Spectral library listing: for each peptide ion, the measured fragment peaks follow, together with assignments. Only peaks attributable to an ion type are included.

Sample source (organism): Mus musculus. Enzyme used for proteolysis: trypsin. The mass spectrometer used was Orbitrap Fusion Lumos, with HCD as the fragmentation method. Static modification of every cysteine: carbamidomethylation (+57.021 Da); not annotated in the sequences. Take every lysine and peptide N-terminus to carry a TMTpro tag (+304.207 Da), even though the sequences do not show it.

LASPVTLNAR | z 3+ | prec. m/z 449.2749
157.097 20 internal SP-CO
158.092 52 y1-NH3
167.081 19 internal SP-H2O
169.133 230 internal PV-CO
175.119 149 y1
185.092 18 internal SP
186.087 43 internal NA
187.144 111 internal TL-CO
197.128 64 internal PV
215.139 48 internal TL
228.134 21 internal LN
229.129 38 y2-NH3
246.156 43 y2
280.166 24 internal PVT-H2O
298.176 42 internal PVT
305.214 155 tag ion
329.182 29 internal TLN
343.172 125 y3-NH3
360.199 177 y3
376.724 28 y7-H2O^2
390.303 119 a1
418.298 408 b1
456.256 21 y4-NH3
461.340 37 a2
473.283 224 y4
489.335 524 b2
548.372 112 a3
556.319 24 y5-H2O
557.304 37 y5-NH3
558.356 594 b3-H2O
574.330 999 y5
576.367 812 b3
655.387 52 y6-H2O
673.398 260 y6
752.439 30 y7-H2O
770.451 147 y7
772.488 30 b5
Certainty: 99%

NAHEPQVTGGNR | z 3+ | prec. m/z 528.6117
110.071 389 immonium H
175.119 84 y1
198.123 56 internal PQ-CO
226.118 230 internal PQ
267.109 29 internal HE
272.135 23 y2-NH3
305.214 54 tag ion
314.180 480 b3^2
325.187 63 internal PQV
357.188 35 y7-H2O^2
378.701 313 b4^2
386.178 28 y4-NH3
403.204 140 y4
406.206 68 y8-NH3^2
414.719 155 y8^2
419.257 197 b1
427.228 84 b5^2
462.299 132 a2
487.226 33 y5-NH3
490.294 857 b2
491.257 88 b6^2
504.252 370 y5
522.608 58 precursor-H2O^3
586.293 22 y6-NH3
599.357 120 a3
603.320 431 y6
627.352 258 b3
713.369 25 y7-H2O
714.352 137 y7-NH3
728.400 98 a4
731.378 208 y7
756.395 217 b4
810.420 32 y8-H2O
811.405 70 y8-NH3
828.430 999 y8
939.461 46 y9-H2O
957.472 111 y9
1094.528 20 y10
Certainty: 99%